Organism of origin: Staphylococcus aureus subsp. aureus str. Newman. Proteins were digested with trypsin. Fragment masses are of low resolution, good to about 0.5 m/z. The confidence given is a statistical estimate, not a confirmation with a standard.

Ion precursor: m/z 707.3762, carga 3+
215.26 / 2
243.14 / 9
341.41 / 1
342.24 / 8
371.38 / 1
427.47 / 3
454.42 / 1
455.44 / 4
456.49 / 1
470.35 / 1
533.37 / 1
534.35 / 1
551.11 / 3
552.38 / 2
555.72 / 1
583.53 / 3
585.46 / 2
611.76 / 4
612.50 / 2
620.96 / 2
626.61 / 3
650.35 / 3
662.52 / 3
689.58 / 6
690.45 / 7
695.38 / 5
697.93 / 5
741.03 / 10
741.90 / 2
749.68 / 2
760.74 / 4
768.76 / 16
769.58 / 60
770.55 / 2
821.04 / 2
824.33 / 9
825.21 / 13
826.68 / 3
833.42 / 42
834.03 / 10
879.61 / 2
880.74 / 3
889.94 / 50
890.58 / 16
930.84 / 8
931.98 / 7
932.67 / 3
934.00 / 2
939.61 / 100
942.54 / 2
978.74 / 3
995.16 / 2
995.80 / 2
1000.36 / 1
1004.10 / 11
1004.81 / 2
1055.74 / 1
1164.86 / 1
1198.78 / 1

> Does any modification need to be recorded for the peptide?
Yes. To report: a heavy SILAC label on R10 and a heavy SILAC label on K19.

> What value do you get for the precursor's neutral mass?
M = (m/z − 1.00728) × 3 = 2119.107 Da.

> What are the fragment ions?
ion	m/z
y7	826.68
y13++	741.03
y14++	769.58
y15++	833.42
y16++	889.94
y17++	939.61
y18++	1004.10
b2	243.14
b3	342.24
b4	455.44
b5	583.53
y15-H2O++	824.33
y17-H2O++ or y17-NH3++	930.84
b4 isotope	456.49

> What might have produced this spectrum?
{"IEVIQGGSDR[Label:13C(6)15N(4)]NDTIMNIVK[Label:13C(6)15N(2)]": 0.99}

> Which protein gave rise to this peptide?
Ribitol-5-phosphate cytidylyltransferase 1 (tarI1, Q99WW8), residues 75 to 93.